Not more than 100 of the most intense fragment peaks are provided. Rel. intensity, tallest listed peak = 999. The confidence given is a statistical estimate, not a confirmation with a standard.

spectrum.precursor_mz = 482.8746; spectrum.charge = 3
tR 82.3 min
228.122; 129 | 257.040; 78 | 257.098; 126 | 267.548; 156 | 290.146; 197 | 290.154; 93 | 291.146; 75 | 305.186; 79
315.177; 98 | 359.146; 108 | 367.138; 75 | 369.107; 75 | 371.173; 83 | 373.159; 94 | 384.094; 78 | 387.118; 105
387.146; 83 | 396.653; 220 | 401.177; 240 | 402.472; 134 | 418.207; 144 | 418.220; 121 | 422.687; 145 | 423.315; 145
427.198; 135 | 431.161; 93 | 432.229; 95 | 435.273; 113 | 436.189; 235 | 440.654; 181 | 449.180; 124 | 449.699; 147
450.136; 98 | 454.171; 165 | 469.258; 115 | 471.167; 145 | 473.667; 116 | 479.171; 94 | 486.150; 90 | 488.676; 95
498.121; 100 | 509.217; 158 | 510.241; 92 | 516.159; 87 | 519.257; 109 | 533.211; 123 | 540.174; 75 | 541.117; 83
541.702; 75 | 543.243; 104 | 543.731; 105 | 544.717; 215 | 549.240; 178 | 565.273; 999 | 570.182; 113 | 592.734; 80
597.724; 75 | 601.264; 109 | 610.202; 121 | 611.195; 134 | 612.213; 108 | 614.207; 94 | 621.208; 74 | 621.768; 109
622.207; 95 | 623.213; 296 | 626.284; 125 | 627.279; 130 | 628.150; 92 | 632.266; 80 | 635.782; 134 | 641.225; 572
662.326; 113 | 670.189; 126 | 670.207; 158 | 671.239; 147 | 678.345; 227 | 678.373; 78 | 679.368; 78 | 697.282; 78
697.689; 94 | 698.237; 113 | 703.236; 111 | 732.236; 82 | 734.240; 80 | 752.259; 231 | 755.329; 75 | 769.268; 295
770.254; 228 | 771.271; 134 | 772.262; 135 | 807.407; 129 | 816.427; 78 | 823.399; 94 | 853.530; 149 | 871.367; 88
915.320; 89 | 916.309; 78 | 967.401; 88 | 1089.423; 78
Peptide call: ASSIIDELFQDR + an iron(III) ion in place of three protons (+52.911 Da) (site open)
ID confidence: 90%
Source protein: Clusterin (CLU, P10909)
Protein positions: 183-194
Organism: Homo sapiens
Precursor neutral mass: 1445.602 Da
What each peak is: y2 290.15 | y3-NH3 401.18 | y3 418.21 | y7-H2O(2+) 479.17 | y8(2+) 544.72 | y4 565.27 | y9-NH3(2+) 592.73 | y9(2+) 601.26 | b6-H2O 622.21 | y5 678.35 | b7 769.27 | y6 807.41

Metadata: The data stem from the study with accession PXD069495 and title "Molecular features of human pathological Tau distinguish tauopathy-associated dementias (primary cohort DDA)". The sample analysed here came from Homo sapiens. Sample details: material: cerebral cortex; clinical group: Alzheimer disease; extract: sarkosyl-insoluble fraction. The proteins underwent trypsin digestion. MS instrument: timsTOF Pro.